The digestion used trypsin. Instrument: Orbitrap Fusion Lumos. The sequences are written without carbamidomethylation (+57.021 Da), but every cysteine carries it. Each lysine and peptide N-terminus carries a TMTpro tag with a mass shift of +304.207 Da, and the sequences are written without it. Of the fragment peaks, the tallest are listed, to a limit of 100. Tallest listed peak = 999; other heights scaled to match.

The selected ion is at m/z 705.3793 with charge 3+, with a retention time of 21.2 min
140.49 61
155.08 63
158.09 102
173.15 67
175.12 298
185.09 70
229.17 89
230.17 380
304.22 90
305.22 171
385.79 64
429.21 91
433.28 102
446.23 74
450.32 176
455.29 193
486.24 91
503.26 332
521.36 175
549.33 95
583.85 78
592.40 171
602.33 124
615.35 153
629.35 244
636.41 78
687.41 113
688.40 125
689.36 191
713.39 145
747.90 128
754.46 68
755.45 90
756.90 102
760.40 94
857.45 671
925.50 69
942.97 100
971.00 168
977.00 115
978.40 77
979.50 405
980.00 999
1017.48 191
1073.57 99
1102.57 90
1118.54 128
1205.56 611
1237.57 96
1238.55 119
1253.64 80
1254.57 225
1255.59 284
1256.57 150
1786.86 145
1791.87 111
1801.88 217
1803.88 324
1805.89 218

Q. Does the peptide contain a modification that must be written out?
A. No modifications to list.

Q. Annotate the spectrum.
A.
y1: 175.12
y4: 446.23
y5: 503.26
y6: 602.33
y7: 689.36
y8: 760.40
y9: 857.45
y10: 1017.48
y11: 1118.54
y12: 1205.56
b3²⁺: 455.29
b5²⁺: 549.33
b6²⁺: 629.35
b8²⁺: 713.39
b9²⁺: 756.90
y1-NH3: 158.09
y4-NH3: 429.21
y5-NH3: 486.24
b9-H2O²⁺: 747.90
cleaved tag: 305.22

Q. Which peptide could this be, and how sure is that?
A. GKDSTCPASVGPSSR
Probability correct: 99%
Could also be: n/a

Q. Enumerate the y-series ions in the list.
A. y1, y4, y5, y6, y7, y8, y9, y10, y11 and y12.

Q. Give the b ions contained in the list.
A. b3, b5, b6, b8 and b9.

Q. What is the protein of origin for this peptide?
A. BTB/POZ domain-containing protein 8 (Btbd8, D3YUB6), residues 704 to 718.